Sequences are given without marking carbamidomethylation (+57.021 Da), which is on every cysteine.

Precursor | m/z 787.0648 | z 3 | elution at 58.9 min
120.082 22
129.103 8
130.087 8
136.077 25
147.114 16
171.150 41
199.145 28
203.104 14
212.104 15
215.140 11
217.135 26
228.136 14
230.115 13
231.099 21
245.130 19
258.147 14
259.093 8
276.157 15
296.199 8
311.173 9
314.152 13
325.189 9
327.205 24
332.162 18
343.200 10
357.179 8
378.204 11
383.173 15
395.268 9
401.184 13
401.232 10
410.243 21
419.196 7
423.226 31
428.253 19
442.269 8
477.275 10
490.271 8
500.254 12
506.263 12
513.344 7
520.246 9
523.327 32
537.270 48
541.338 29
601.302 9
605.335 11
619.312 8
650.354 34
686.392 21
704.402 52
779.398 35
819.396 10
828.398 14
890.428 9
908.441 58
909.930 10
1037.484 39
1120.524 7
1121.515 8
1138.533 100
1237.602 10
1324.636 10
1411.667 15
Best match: VVQTLYPFSSVTEEELNFEK 99%
Modifications: none | Molecular formula: C108H163N23O36 | Calculated mass: 2358.1631 Da | Residues the ladder does not order: P7-F8
Peak labels: 1138.533: y9; 908.441: y7; 704.402: b6; 537.270: y4; 171.150: a2; 1037.484: y8; 779.398: y6; 650.354: y5; 523.327: b5-H2O; 423.226: y3; 541.338: b5; 199.145: b2; 217.135: PF-CO internal; 136.077: immonium Y; 327.205: b3; 120.082: immonium F; 686.392: b6-H2O; 231.099: TE internal; 410.243: b4-H2O; 245.130: PF internal; 428.253: b4; 332.162: PFS internal; 147.114: y1; 276.157: y2; 1411.667: y12; 212.104: QT-H2O internal; 228.136: VQ internal; 828.398: y14++; 203.104: TE-CO internal; 258.147: y2-H2O; 230.115: QT internal; 314.152: PFS-H2O internal; 506.263: QTLY internal; 215.140: TL internal; 378.204: TLY internal; 819.396: y14-H2O++; 1237.602: y10; 1324.636: y11; 343.200: QTL internal; 909.930: y15++; 520.246: y4-NH3; 890.428: y7-H2O; 325.189: QTL-H2O internal; 259.093: EE internal; 1121.515: y9-NH3; 130.087: y1-NH3; 619.312: PFSSVT internal; 129.103: y1-H2O; 442.269: VQTL internal; 357.179: ELN internal; 419.196: PFSS internal; 513.344: a5; 1120.524: y9-H2O

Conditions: The sample comes from Homo sapiens. Fragmentation mode: HCD.